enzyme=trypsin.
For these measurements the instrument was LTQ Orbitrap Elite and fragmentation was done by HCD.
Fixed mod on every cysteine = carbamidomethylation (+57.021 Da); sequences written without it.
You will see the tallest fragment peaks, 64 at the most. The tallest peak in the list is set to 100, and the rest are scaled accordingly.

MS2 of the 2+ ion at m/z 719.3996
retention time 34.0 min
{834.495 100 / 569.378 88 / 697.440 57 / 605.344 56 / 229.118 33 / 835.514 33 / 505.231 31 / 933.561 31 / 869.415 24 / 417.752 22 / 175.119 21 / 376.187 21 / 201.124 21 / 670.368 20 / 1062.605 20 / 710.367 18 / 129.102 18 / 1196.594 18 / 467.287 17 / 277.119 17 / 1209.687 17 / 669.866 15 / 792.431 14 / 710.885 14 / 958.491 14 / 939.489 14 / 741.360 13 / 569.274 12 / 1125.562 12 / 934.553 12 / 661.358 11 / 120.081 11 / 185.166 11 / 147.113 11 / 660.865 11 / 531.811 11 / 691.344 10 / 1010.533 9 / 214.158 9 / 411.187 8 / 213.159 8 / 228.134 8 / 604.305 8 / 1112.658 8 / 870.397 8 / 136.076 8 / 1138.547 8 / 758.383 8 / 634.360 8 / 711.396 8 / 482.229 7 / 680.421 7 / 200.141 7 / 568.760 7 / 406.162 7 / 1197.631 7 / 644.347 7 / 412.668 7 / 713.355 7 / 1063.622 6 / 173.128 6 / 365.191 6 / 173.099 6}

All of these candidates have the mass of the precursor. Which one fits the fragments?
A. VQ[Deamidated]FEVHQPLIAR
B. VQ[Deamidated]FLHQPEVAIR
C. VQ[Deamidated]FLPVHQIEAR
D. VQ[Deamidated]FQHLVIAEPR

It is A, VQ[Deamidated]FEVHQPLIAR. Tally of matched b and y ions: 18 for A, 8 for B, 8 for C and 9 for D.

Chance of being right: 99%
Peak labels: [(120.081, "F immonium"), (175.119, "y1"), (201.124, "a2"), (229.118, "b2"), (277.119, "internal Q[Deamidated]F"), (365.191, "internal VHQ"), (376.187, "b3"), (406.162, "internal Q[Deamidated]FE"), (417.752, "y7++"), (467.287, "y8++"), (505.231, "b4"), (531.811, "y9++"), (569.378, "y5"), (604.305, "b5"), (605.344, "y10++"), (660.865, "y11-H2O++"), (661.358, "y11-NH3++"), (669.866, "y11++"), (670.368, "y11++ 13C"), (680.421, "y6-NH3"), (697.440, "y6"), (710.885, "parent-NH3++"), (741.360, "b6"), (834.495, "y7"), (869.415, "b7"), (933.561, "y8"), (1062.605, "y9"), (1209.687, "y10")]